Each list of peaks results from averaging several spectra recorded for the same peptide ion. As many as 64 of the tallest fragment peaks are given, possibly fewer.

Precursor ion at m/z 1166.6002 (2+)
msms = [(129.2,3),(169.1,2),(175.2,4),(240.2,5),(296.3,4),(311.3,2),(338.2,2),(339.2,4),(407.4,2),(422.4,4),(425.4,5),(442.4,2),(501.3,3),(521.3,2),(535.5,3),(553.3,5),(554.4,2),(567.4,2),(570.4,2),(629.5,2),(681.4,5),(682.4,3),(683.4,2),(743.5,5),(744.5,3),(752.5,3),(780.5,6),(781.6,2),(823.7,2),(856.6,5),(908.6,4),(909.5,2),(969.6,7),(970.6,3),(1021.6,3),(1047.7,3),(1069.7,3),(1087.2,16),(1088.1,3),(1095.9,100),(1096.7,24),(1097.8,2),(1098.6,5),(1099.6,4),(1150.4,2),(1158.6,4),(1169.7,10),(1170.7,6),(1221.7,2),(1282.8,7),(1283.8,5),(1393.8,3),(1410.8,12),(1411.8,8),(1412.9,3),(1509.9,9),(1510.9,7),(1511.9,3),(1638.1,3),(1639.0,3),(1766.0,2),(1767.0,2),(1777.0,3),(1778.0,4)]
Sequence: AAPPTEQQVQLAELLNQYYR 0.99
Theoretical neutral mass: 2331.1859 Da; Share of listed intensity explained: 60%; Cleavages seen: 16 of 19; Order taken from the database: P4-E6
Annotation: y1 = 175.2, b3 = 240.2, y2 = 338.2, y3 = 501.3, b6 = 567.4, y4 = 629.5, y5 = 743.5, y6 = 856.6, y7 = 969.6, y7 isotope = 970.6, y18++ = 1095.9, y8 = 1098.6, y8 isotope = 1099.6, y9 = 1169.7, y9 isotope = 1170.7, y10 = 1282.8, y10 isotope = 1283.8, y11-NH3 = 1393.8, y11 = 1410.8, y11 isotope = 1411.8, y12 = 1509.9, y12 isotope = 1510.9, y13 = 1638.1, y13 isotope = 1639.0, y14 = 1766.0, y14 isotope = 1767.0

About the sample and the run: Sample: Zea mays. The experiment used HCD for fragmentation. Expect fragment mass errors of up to 0.5 m/z.